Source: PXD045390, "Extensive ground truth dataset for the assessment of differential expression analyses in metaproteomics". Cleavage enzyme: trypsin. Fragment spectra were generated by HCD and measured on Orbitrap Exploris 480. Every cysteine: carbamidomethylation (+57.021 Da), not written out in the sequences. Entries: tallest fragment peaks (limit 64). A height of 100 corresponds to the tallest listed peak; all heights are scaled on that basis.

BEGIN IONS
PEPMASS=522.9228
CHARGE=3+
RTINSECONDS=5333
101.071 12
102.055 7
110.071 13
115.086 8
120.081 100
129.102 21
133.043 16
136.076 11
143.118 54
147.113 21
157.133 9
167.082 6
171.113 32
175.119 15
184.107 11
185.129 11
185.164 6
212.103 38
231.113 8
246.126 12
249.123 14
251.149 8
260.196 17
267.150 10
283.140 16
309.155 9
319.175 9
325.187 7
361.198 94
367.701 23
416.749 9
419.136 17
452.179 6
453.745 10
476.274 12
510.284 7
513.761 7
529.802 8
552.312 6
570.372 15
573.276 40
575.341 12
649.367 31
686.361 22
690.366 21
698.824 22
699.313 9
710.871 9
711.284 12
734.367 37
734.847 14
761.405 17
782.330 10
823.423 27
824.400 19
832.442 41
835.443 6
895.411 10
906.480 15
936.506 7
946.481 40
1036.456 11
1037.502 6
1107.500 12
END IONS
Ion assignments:
y1+	175.119
y2+	361.198
y4+	573.276
y5+	686.361
y6+	823.423
y7+	936.506
y11++	698.824
b2+	171.113
a2+	143.118
Imm-E	102.055
Imm-H	110.071
Best match: VADDETLHLPDWR
Probability: 0.99
PTMs: none
Chemical formula: C69H103N19O23
Share of listed intensity explained: 29%
Cleavages seen: 7 of 12
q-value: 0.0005
Stretches of unproven order: V1-A2, D3-T6, P10-D11